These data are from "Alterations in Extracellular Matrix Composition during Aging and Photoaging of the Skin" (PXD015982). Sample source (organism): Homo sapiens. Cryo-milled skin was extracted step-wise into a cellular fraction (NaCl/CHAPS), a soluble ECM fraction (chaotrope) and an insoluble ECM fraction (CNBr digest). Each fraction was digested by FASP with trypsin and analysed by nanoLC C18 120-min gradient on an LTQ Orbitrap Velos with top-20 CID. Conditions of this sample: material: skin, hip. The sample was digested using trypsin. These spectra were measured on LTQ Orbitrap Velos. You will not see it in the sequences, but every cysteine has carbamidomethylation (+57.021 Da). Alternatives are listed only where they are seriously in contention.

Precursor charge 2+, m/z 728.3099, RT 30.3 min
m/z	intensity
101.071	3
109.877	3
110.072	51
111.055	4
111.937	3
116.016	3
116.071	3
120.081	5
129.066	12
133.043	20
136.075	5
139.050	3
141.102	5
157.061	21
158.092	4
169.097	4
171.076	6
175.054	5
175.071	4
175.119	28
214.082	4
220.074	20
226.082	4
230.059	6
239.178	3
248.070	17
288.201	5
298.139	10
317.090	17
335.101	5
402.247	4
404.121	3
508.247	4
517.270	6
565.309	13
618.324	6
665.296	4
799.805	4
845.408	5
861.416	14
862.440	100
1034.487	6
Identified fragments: 175.119 y1+; 288.201 y2+; 402.247 y3+; 565.309 y4+; 862.440 y7+; 1034.487 y9+; 248.070 b2+; 335.101 b3+; 158.092 y1-NH3+; 845.408 y7-NH3+; 230.059 b2-H2O+; 317.090 b3-H2O+; 404.121 b4-H2O+; 133.043 a1+; 220.074 a2+; 141.102 int. PA-CO; 157.061 int. SS-H2O; 169.097 int. PA; 175.071 int. SS; 298.139 int. PAE; 136.075 imm Y
Sequence: CSSSGDPAEYNLR
Confidence: 0.99
Alternative assignments: none
Mods: only the fixed ones; Calculated monoisotopic mass: 1454.6096 Da; Mass error: -3.0 ppm; Backbone bonds with an ion: 8 of 12